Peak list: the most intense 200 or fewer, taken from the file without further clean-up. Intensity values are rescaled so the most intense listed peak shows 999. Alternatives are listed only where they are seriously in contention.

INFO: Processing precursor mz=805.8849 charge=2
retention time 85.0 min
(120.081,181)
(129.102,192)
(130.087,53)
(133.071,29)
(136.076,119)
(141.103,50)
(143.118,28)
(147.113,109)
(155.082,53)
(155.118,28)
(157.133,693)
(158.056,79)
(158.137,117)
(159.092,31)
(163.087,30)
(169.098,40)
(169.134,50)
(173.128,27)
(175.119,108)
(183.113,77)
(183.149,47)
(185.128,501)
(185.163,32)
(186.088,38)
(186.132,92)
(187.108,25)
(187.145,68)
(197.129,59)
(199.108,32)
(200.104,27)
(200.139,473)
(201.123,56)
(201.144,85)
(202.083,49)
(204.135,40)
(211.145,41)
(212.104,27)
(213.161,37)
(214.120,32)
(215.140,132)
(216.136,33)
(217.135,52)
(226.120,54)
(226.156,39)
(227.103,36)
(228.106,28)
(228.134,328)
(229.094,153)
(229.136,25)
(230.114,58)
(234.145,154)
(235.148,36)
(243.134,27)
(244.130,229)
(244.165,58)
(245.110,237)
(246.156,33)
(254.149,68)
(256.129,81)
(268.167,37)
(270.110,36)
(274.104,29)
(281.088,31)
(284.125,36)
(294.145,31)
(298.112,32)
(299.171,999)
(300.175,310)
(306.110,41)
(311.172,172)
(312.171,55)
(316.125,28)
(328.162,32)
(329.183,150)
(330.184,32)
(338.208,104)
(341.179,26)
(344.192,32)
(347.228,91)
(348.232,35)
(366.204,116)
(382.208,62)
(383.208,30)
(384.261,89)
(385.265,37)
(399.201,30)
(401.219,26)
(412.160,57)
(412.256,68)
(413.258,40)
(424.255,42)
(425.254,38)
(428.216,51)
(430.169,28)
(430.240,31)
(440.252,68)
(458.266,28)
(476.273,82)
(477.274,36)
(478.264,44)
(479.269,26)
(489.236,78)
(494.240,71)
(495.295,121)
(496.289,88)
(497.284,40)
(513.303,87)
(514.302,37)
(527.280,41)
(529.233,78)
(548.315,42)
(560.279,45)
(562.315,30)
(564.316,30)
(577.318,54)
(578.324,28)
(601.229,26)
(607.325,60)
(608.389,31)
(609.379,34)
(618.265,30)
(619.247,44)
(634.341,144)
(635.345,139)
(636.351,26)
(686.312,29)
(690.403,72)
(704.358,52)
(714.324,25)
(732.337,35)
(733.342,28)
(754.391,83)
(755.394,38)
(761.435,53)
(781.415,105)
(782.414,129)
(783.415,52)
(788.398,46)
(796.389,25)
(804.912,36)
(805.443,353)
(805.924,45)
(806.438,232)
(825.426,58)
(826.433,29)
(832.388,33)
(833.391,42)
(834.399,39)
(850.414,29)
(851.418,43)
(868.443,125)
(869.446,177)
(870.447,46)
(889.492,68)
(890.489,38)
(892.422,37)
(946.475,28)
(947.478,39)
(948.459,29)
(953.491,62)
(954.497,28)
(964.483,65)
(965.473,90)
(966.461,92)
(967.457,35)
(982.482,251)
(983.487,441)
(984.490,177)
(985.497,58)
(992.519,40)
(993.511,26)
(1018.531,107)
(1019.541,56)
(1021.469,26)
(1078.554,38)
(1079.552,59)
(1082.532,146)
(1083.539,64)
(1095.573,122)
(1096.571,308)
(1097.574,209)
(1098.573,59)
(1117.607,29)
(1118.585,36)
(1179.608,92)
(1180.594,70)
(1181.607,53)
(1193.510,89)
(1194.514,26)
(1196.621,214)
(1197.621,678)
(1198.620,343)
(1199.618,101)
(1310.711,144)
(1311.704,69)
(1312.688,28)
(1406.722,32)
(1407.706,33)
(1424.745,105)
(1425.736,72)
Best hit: (+43.01)-NASNVEQAFLTM(+15.99)AR (confidence 40%)
Measured neutral mass: 1609.755 Da
Peak identities: 120.081 -> Imm-F, 229.094 -> b2, 1082.532 -> y9, 175.119 -> y1, 1018.531 -> y9-CH4SO, 754.391 -> y6, 158.056 -> b1, 529.233 -> b5, 494.240 -> y4, 889.492 -> y8-CH4SO, 1083.539 -> y9 iso1, 953.491 -> y8, 607.325 -> y5, 825.426 -> y7, 412.160 -> b4-H2O, 1019.541 -> y9-CH4SO iso1, 761.435 -> y7-CH4SO, 755.394 -> y6 iso1, 890.489 -> y8-CH4SO iso1, 246.156 -> y2, 298.112 -> b3-H2O, 430.240 -> y4-CH4SO, 1117.607 -> y10-CH4SO, 826.433 -> y7 iso1, 316.125 -> b3, 954.497 -> y8 iso1, 430.169 -> b4

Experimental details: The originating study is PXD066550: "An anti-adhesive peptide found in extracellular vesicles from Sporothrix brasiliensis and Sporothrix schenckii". Species of origin: Sporothrix sp. Protease used: trypsin. The mass spectrometer used was Orbitrap Exploris 480, with HCD as the fragmentation method.